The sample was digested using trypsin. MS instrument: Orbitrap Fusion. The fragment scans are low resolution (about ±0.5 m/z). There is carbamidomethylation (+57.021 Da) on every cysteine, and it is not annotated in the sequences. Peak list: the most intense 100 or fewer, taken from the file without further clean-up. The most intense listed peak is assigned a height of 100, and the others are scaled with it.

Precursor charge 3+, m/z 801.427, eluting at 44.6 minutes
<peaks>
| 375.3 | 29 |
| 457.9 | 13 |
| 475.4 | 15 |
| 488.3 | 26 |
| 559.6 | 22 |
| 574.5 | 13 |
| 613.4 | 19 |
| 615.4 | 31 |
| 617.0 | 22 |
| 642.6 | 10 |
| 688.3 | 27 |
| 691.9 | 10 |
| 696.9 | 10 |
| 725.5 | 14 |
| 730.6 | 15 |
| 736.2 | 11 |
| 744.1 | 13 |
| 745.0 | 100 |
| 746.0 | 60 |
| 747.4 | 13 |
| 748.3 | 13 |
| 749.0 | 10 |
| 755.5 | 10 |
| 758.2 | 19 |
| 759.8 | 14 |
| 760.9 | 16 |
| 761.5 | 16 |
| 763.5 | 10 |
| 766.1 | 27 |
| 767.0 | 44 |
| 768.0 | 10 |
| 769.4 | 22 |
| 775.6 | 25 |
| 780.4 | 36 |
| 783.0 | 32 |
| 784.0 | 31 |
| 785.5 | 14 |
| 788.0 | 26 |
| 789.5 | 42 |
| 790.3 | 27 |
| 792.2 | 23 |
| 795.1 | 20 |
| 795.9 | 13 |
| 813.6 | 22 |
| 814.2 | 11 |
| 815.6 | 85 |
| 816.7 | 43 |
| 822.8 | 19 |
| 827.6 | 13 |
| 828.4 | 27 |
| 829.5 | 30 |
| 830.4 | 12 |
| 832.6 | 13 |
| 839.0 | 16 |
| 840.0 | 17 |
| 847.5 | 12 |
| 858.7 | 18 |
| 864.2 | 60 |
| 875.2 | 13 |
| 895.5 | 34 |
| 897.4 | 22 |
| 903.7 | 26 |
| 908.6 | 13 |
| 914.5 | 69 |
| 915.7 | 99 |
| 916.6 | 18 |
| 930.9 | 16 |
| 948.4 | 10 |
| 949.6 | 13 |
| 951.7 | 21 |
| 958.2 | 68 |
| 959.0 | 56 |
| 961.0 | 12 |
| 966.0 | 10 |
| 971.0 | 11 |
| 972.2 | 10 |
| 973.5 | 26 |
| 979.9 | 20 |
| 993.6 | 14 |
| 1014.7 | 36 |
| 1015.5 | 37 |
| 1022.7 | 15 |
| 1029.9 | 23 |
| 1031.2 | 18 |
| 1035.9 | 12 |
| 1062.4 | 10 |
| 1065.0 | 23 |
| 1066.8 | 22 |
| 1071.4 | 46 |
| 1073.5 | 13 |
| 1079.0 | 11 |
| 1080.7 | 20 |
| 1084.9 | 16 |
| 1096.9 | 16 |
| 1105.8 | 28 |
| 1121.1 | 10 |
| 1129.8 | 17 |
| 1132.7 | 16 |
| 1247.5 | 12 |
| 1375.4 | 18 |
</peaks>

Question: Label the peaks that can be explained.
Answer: 375.3 y3; 488.3 y4; 559.6 y5; 613.4 b6; 615.4 b12-H2O++; 688.3 b13++; 745.0 b14++; 758.2 y14++; 815.6 y8; 816.7 y8 13C; 858.7 b17++; 895.5 y17++; 914.5 y9; 958.2 b19++; 973.5 y19++; 1014.7 b20++; 1071.4 b21++; 1132.7 b11

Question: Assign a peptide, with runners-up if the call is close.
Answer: LLTEGVMGSMIDQIVGAQALIDK
Estimated confidence: 99%
Alternative assignments: none in contention

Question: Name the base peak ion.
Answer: m/z 745.0 corresponds to b14++, i.e. the first 14 residues (LLTEGVMGSMIDQI), charge 2+.

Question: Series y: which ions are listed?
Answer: y3, y4, y5, y8, y9, y14, y17 and y19.

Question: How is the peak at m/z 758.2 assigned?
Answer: m/z: 758.2 | Ion: y14++ | Description: the last 14 residues (MIDQIVGAQALIDK), charge 2+